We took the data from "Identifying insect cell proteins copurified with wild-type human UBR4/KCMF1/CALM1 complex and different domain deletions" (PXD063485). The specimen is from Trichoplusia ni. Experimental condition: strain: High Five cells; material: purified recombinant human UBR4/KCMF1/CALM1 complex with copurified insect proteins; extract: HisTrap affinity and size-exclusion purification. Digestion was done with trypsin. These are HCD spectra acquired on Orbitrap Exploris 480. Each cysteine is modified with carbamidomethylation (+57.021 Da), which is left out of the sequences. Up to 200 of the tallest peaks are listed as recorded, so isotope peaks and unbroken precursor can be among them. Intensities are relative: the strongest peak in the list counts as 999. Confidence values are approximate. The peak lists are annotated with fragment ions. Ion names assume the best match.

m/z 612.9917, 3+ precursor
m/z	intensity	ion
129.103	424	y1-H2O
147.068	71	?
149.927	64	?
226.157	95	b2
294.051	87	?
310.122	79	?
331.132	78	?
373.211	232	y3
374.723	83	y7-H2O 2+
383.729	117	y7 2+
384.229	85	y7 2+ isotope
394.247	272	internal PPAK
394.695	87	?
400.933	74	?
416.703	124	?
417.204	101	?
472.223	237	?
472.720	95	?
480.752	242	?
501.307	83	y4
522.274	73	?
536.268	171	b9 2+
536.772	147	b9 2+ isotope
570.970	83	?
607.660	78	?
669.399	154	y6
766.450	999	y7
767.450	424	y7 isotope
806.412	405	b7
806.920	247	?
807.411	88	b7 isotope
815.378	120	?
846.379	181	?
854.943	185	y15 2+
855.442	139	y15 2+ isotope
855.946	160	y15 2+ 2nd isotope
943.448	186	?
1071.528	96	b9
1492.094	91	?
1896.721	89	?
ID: KPPEEPQHQPPAKPEK
Probability correct: 99%
Modified residues: none | Formula: C82H129N23O25 | Monoisotopic mass: 1835.9530 Da | Error: +0.1 ppm | Bonds covered: 7 of 15 | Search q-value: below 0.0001 | Protein match: La-related protein 1-like (LOC113508673, A0A7E5X2W4) | Position in protein: 265-280 | Precursor neutral mass: 1835.953 Da | Stretches of unproven order: P3-Q7, H8-Q9, P11-A12, P14-K16